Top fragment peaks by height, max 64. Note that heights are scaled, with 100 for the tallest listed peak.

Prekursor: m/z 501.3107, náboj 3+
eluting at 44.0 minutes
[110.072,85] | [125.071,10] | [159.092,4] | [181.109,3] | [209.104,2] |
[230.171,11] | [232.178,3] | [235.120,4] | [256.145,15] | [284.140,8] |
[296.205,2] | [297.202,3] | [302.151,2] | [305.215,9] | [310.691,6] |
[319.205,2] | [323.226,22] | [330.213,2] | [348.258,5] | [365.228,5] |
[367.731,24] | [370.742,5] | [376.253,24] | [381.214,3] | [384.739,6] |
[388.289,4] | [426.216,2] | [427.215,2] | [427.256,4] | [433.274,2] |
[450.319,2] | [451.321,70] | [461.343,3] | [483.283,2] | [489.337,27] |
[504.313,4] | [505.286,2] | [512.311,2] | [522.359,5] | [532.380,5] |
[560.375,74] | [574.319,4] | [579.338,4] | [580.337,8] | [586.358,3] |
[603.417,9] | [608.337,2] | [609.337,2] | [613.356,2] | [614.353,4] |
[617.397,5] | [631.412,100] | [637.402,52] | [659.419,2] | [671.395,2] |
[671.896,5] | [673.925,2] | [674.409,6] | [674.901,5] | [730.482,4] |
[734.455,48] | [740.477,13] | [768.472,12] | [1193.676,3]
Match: [+304.2071]-ALAAHPWK[+304.2071] 99%
PTMs: a TMTpro tag on the N-terminus and a TMTpro tag on K8 | Calculated mass: 1500.9062 Da | Precursor mass error: +2.7 ppm | Matched intensity: 79% | Neutral mass: 1500.910 Da | Residues whose order the peaks leave open: none
Interpreted peaks:
y1: 451.32
y2: 637.40
y2^2: 319.21
y3: 734.46
y3^2: 367.73
b1: 376.25
b2: 489.34
b3: 560.38
b4: 631.41
b5: 768.47
b5^2: 384.74
y2-17^2: 310.69
a1: 348.26
a2: 461.34
a3: 532.38
a4: 603.42
a5: 740.48
internal AH-28: 181.11
internal AH: 209.10
internal HP: 235.12
internal PW-28: 256.15
internal PW: 284.14
Imm-H: 110.07
Imm-W: 159.09
whole tag: 305.22

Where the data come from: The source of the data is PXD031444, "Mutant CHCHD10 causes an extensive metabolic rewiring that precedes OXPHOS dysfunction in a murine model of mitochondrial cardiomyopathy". In terms of species, the sample is from Mus musculus. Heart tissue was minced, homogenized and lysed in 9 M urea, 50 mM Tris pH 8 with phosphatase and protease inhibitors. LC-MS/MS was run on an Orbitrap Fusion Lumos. Experimental condition: material: heart. Digestion was done with trypsin. Acquisition: HCD on Orbitrap Fusion Lumos.